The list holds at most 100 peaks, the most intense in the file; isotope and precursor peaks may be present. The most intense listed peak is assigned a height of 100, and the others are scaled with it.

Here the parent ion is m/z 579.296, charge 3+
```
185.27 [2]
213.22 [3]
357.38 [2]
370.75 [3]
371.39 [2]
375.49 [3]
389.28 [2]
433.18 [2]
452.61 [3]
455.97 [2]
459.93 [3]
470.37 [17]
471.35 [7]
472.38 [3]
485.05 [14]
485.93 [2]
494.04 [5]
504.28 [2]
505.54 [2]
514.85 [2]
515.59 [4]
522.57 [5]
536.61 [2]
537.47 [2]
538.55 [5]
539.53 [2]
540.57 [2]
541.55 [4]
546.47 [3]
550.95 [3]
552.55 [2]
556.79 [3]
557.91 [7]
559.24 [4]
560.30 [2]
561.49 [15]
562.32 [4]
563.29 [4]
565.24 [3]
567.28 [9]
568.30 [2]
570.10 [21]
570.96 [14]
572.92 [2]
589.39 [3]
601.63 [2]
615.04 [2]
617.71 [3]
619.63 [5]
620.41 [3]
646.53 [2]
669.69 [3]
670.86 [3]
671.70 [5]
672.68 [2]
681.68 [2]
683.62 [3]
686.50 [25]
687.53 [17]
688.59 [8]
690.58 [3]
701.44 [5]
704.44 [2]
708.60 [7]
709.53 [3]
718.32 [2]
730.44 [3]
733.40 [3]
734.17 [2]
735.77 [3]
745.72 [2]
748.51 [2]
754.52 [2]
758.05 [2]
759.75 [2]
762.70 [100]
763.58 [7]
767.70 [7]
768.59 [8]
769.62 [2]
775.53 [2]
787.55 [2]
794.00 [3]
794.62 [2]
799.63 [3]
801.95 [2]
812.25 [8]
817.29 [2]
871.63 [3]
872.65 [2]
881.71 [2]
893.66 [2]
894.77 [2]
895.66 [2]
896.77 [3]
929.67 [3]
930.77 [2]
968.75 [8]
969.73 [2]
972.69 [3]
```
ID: LVGTHM(ox)LPYFDAIDK [very high]
Elemental formula: C80H122N18O23S; Matched intensity: 33%; Backbone bonds with an ion: 6 of 14; Measured neutral mass: 1734.866 Da; Order not fixed by the main ion series: L1-V2, G3-L7, D11-A12, I13-K15
Interpreted peaks:
375.49 y3
485.05 y8^2+
561.49 y5
562.32 y5 M+1
708.60 y6
709.53 y6 M+1
762.70 y13^2+
768.59 b7
769.62 b7 M+1
871.63 y7
872.65 y7 M+1
968.75 y8
969.73 y8 M+1

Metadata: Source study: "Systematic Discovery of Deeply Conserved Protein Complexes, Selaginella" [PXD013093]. The sample material stems from Selaginella moellendorffii. Recorded for this sample: run type: fraction series; material: green tissue; extract: native protein extract, size exclusion chromatography; fraction: SEC fraction 30. Proteins were digested with trypsin. Run on Orbitrap Fusion Lumos. MS2 resolution: low (0.5 m/z tolerance).